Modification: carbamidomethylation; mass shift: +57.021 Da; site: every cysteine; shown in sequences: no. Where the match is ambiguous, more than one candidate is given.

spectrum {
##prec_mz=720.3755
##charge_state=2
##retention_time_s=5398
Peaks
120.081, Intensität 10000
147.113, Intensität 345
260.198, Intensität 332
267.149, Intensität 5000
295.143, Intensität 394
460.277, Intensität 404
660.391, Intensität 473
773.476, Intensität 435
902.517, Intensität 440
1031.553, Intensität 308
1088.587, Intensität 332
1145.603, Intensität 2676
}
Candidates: {"FFGGEELTVAEIK": "very strong"}
Modified residues: none; Elemental formula: C67H102N14O21; Theoretical neutral mass: 1438.7344 Da; Mass error: +1.4 ppm; Stretches of unproven order: T8-V9, A10-E11
Peak labels: 120.081 [imm. F]; 147.113 [y1]; 260.198 [y2]; 267.149 [a2]; 295.143 [b2]; 460.277 [y4]; 660.391 [y6]; 773.476 [y7]; 902.517 [y8]; 1031.553 [y9]; 1088.587 [y10]; 1145.603 [y11]

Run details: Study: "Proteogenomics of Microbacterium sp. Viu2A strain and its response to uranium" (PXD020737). Species of origin: Microbacterium sp. Conditions of this sample: strain: Viu2A. For digestion, trypsin was used. Spectra from Q Exactive HF.